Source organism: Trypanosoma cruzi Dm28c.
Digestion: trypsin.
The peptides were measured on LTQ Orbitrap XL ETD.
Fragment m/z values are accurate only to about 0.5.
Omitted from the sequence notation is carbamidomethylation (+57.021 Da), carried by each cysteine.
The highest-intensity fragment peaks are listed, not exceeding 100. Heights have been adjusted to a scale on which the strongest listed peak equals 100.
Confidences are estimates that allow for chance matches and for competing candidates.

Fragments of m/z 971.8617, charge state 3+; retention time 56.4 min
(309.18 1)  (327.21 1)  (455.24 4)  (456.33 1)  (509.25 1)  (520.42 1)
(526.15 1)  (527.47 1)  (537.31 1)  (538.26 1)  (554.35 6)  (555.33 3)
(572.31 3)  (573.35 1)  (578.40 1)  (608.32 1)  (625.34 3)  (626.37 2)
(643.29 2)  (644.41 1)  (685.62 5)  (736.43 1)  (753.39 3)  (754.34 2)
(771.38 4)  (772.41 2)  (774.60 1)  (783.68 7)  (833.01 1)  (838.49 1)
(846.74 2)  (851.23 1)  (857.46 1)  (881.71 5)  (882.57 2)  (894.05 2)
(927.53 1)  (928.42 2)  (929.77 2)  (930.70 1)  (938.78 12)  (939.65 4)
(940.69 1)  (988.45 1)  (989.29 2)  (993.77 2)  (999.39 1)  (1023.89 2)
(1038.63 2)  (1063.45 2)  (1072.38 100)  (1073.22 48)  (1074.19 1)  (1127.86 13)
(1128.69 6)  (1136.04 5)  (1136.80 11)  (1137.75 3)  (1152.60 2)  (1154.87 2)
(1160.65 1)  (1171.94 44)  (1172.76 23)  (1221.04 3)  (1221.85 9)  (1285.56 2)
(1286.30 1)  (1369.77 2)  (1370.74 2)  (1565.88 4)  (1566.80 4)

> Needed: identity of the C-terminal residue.
K = lysine.

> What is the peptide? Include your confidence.
ESQQVAQPAVNPVPVPAPKPTEEFLLK
Estimated probability: 98%
Other possibilities: n/a

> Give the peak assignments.
mz,ion
455.24,b4-H2O
456.33,b4-H2O isotope
554.35,b5-H2O
572.31,b5
573.35,b5 isotope
643.29,b6
644.41,b6 isotope
685.62,y12++
753.39,b7-H2O
754.34,b7-H2O isotope
771.38,b7
772.41,b7 isotope
783.68,y14++
881.71,y16++
938.78,y17++
1023.89,y19++
1072.38,y20++
1136.04,y21++
1171.94,y22++
1221.04,y23++
1565.88,y14
1566.80,y14 isotope

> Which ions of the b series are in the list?
b5, b6 and b7.

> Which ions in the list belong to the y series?
y12, y14, y16, y17, y19, y20, y21, y22 and y23.

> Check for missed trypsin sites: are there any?
None present.

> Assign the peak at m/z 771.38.
The ion at m/z 771.38 is b7, corresponding to the first 7 residues (ESQQVAQ), charge 1+.